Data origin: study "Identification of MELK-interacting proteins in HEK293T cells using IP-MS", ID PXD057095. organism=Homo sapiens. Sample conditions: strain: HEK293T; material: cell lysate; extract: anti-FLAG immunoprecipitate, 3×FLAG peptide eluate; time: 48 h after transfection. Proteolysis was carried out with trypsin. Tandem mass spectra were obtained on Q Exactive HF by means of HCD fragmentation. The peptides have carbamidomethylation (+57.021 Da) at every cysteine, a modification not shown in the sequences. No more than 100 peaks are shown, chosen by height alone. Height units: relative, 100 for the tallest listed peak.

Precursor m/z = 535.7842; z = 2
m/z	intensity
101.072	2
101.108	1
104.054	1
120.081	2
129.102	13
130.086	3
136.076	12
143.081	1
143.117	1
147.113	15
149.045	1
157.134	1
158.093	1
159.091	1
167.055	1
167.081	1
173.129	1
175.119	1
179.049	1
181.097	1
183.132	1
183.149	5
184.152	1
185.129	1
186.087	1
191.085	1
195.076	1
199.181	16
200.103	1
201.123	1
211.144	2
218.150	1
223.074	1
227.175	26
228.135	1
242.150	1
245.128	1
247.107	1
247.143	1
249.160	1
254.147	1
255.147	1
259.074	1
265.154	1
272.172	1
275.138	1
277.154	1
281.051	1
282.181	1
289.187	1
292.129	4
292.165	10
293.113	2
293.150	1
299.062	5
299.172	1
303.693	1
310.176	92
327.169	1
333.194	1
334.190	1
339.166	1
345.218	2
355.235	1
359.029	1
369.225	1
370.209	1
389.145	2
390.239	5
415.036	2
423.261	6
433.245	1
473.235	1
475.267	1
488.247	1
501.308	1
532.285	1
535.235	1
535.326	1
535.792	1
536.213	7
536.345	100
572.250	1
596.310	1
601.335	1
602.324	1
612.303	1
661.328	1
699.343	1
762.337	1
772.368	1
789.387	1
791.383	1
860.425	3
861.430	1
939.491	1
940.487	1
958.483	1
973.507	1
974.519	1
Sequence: PLAQADWAAK
Confidence: fairly confident
Also possible: none in contention
Mods: none; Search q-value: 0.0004; From protein: Myosin-9 (MYH9, P35579); Protein's organism: Homo sapiens
Peak identities:
101.07,imm. Q
101.11,imm. K
129.10,y1-H2O
130.09,y1-NH3
147.11,y1
159.09,imm. W
183.15,a2
184.15,a2 isotope
201.12,y2-NH3
211.14,b2
218.15,y2
282.18,b3
289.19,y3
475.27,y4
596.31,b6
661.33,y6
772.37,y7-NH3
789.39,y7
860.43,y8
861.43,y8 isotope
973.51,y9
974.52,y9 isotope